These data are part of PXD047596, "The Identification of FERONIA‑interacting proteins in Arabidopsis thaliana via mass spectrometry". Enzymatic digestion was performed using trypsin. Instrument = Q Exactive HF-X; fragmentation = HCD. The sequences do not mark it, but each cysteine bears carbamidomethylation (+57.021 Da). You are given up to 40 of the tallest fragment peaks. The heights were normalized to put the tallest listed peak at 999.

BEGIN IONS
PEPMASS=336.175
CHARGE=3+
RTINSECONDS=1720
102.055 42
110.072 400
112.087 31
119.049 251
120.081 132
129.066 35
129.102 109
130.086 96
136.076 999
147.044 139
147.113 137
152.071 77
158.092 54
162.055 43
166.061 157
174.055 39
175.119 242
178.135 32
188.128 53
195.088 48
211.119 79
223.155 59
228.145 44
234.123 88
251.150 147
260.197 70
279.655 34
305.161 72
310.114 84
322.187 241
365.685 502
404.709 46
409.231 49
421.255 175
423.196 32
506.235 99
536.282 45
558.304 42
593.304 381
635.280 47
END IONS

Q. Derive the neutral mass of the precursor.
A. The m/z less the proton mass (1.00728), all multiplied by 3, is 1005.503 Da.

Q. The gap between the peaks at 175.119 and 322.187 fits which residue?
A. Taking the difference yields 147.068, in agreement with phenylalanine (F), residue mass 147.068.

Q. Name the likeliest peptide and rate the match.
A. YIHGDVFR 99%

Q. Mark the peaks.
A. {"Y immonium": 136.076, "y6 2+": 365.685, "H immonium": 110.072, "y5": 593.304, "y1": 175.119, "y2": 322.187, "y3": 421.255, "int IH": 251.150, "F immonium": 120.081, "int HGD": 310.114, "y2-NH3": 305.161, "int IH-CO": 223.155, "y1-NH3": 158.092, "int HG": 195.088, "y4": 536.282, "int IHGD": 423.196, "R-NH3 immonium": 112.087}

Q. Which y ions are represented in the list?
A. y1, y2, y3, y4, y5 and y6.

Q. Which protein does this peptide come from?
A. Transmembrane 9 superfamily member 2 (TMN2, Q940S0), residues 278 to 285; it is shared, with other genes numbering 4.

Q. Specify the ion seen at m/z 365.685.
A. m/z 365.685 is identified as y6 2+, representing the last 6 residues (HGDVFR), charge 2+.